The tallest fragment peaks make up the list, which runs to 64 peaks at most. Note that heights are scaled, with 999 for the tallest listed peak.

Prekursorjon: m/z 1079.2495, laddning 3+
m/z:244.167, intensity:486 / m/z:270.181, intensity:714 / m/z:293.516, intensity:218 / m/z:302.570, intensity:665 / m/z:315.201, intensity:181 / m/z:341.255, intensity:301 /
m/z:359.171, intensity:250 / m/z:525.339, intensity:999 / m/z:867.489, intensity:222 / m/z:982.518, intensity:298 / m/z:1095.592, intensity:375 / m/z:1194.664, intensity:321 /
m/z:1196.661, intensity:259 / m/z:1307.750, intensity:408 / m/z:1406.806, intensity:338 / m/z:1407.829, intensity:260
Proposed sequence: VLGVMALLDEEETDWKVIVIDINDPLAPK (good)
Modifications: none
Molecular formula: C147H239N33O46S
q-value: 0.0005
From protein: Inorganic pyrophosphatase (ASPBRDRAFT_117387, A0A1L9UVQ2)
Location: 140-168
Species: Aspergillus brasiliensis
Observed mass: 3234.727 Da
Fragment assignments: 525.339: y5 | 270.181: b3 | 244.167: y2 | 1307.750: y12 | 1095.592: y10 | 1406.806: y13 | 1194.664: y11 | 341.255: KVI internal | 982.518: y9 | 359.171: GVMA internal | 867.489: y8 | 315.201: y3

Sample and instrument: Sample: Aspergillus brasiliensis CBS 101740. Conditions of this sample: strain: CBS 101740; material: conidia; treatment: pulsed light; dose: 1.24 J/cm2. Proteolysis was carried out with trypsin. Acquisition instrument: Q Exactive HF.